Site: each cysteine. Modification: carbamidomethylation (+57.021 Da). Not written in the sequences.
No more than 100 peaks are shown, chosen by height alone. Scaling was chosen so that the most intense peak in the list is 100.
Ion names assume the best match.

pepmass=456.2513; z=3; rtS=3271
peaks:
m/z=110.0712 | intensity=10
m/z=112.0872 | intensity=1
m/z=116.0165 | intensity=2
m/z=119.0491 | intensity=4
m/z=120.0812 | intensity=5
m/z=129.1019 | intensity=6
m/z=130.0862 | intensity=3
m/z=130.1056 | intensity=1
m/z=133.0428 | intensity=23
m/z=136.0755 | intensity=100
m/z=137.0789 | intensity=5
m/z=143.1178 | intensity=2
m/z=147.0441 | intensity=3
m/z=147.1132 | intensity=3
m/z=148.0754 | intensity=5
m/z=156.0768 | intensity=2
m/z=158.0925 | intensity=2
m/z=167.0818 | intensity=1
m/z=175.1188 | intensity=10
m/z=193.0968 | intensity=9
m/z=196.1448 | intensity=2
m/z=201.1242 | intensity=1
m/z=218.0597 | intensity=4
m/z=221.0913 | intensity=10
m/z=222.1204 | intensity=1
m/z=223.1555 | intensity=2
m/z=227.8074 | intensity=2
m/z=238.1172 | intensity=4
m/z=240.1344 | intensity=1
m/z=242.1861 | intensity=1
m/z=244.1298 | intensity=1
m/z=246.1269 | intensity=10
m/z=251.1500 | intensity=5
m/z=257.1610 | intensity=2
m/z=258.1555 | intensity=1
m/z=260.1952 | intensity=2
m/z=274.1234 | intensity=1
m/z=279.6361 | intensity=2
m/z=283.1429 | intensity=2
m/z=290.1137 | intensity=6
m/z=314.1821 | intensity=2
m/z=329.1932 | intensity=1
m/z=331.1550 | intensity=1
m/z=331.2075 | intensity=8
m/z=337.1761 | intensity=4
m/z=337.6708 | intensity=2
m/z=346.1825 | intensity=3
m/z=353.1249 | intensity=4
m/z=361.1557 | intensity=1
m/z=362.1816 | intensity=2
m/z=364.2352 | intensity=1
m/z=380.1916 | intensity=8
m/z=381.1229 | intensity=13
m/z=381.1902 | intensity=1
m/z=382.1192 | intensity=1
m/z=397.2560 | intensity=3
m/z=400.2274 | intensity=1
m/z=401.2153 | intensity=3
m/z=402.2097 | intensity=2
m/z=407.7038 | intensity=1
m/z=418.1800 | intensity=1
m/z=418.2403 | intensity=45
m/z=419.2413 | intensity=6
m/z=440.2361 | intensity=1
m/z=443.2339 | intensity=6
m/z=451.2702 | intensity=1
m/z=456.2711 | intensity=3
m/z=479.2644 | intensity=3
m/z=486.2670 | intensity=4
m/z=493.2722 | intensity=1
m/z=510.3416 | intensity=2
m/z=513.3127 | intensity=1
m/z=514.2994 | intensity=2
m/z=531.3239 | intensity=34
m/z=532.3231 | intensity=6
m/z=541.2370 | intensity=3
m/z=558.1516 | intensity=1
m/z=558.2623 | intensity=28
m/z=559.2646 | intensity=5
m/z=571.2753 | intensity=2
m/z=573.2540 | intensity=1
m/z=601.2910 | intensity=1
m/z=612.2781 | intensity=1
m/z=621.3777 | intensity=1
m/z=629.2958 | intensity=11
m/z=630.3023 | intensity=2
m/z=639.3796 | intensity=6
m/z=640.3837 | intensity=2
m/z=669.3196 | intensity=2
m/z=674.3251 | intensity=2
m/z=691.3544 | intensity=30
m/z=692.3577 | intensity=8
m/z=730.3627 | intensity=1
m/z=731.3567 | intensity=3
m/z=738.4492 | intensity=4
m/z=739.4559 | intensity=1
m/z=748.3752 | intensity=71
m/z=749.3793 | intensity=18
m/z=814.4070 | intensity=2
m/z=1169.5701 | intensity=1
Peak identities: 558.26 -> b5, 629.30 -> b6, 110.07 -> imm H, 129.10 -> y1-H2O, 639.38 -> y5, 443.23 -> b4, 559.26 -> b5 M+1, 738.45 -> y6, 397.26 -> y3, 147.11 -> y1, 541.24 -> b5-NH3, 130.09 -> y1-NH3, 630.30 -> b6 M+1, 510.34 -> y4, 640.38 -> y5 M+1, 260.20 -> y2, 279.64 -> b5++, 112.09 -> imm R-NH3, 329.19 -> b3, 612.28 -> b6-NH3, 130.11 -> y1-H2O M+1, 739.46 -> y6 M+1, 222.12 -> b4++, 621.38 -> y5-H2O, 242.19 -> y2-H2O, 258.16 -> b2
Call: RTANDAVELHIK
Estimated probability: 0.90
Runners-up: none in contention
Mods: none
Molecular formula: C58H99N19O19
Share of listed intensity explained: 17%
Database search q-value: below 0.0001
Order not shown by the fragments: R1-T2
Looks chimeric with: YGCLSGVR [z=2] - 175.12 -> y1, 221.09 -> b2, 331.21 -> y3, 381.12 -> b3, 418.24 -> y4, 531.32 -> y5, 691.35 -> y6, 748.38 -> y7

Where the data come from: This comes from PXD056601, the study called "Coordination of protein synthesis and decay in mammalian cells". Biological source: Mus musculus. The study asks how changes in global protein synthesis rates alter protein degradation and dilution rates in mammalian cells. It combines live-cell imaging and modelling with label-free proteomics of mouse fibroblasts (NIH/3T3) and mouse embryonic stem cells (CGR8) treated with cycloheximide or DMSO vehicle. Enzyme used for proteolysis: trypsin. How were the spectra acquired? On Orbitrap Exploris 480, using HCD.